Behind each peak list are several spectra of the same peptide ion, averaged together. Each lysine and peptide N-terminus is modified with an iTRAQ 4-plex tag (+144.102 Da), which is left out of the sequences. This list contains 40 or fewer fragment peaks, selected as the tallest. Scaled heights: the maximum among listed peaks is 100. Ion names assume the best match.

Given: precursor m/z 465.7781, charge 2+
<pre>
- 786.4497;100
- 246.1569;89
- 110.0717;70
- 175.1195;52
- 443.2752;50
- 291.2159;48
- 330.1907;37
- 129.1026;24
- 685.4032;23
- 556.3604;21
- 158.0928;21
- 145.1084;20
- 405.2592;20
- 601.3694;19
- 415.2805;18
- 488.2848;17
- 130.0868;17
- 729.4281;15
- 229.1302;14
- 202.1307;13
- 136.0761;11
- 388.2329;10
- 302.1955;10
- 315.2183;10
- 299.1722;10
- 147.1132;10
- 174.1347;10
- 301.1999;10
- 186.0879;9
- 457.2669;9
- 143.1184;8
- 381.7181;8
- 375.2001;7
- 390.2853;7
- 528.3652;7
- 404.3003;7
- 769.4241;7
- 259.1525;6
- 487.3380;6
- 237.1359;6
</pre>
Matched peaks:
y2	246.1569
y1	175.1195
b3	443.2752
b2	330.1907
b5	685.4032
b4	556.3604
y1-NH3	158.0928
intact tag	145.1084
y5	601.3694
a3	415.2805
y4	488.2848
y6	729.4281
y2-NH3	229.1302
b1	202.1307
a2	302.1955
a1	174.1347
precursor-NH3++	457.2669
y3	375.2001
a4	528.3652
Matches: {"GQLLEAR": "99%"}
Chemical formula: C37[13C]3H71N12[15N]O12; Share of listed intensity explained: 53%; Residues the ladder does not order: none

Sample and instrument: Sample organism: Plasmodium falciparum. Precursors were fragmented using HCD.